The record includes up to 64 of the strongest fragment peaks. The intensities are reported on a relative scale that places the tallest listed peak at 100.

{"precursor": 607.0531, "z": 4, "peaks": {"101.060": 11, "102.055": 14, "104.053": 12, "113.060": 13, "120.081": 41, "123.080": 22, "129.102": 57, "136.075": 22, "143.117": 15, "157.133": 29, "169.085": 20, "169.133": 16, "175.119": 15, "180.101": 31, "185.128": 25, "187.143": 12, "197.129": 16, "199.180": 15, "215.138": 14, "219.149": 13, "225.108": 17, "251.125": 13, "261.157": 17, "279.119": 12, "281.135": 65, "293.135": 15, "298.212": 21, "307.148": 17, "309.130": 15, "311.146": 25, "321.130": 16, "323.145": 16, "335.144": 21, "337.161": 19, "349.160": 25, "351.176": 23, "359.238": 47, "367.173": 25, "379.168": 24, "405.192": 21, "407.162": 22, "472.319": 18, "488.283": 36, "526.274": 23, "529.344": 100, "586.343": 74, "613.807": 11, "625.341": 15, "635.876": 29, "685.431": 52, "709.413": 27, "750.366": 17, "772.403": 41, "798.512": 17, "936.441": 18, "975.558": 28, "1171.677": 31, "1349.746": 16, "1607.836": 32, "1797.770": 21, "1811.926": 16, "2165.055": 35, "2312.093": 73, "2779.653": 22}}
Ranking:
1. LM(ox)ESHGFEEYMKELGVGLALR (moderate, 80%)
2. LMESHGFEEYM(ox)KELGVGLALR (very low, 15%)
Same sequence; the site is what is uncertain.
Protein: Fatty acid-binding protein 5 (Fabp5, Q05816); Location: 13-33; Neutral mass: 2424.183 Da
Annotated peaks (best match): 102.055 (imm. E), 104.053 (imm. M), 120.081 (imm. F), 136.075 (imm. Y), 175.119 (y1), 197.129 (b2-CH4SO), 298.212 (internal LAL), 359.238 (y3), 472.319 (y4), 529.344 (y5), 685.431 (y7), 798.512 (y8), 1349.746 (y12), 1607.836 (y14), 1797.770 (b15), 1811.926 (y16), 2165.055 (y19), 2312.093 (y20)

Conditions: Species listed for the study: Homo sapiens and Mus musculus. Sample details: method: HCD, Orbitrap MS/MS peak list (MaxQuant). Proteolysis was carried out with trypsin. Charge deconvolution was applied to those fragments whose charge was readable.